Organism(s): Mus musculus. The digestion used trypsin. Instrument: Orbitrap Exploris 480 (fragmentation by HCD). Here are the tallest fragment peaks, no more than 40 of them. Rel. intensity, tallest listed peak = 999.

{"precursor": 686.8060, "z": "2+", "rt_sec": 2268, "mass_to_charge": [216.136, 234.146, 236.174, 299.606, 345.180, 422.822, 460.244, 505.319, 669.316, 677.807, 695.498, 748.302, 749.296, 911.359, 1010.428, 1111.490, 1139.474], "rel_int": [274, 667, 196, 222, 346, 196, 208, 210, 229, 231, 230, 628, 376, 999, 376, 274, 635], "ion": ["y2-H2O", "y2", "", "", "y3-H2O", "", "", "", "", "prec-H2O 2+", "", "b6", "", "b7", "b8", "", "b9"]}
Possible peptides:
1. RDDETMYVESK	very likely
Elemental formula: C56H89N15O23S
Intensity explained: 66%
Backbone bonds with an ion: 4 of 10
From protein: Actin-related protein 2/3 complex subunit 2 (Arpc2, Q9CVB6)
Location: 147-157
Precursor neutral mass: 1371.597 Da
Stretches of unproven order: R1-M6, S10-K11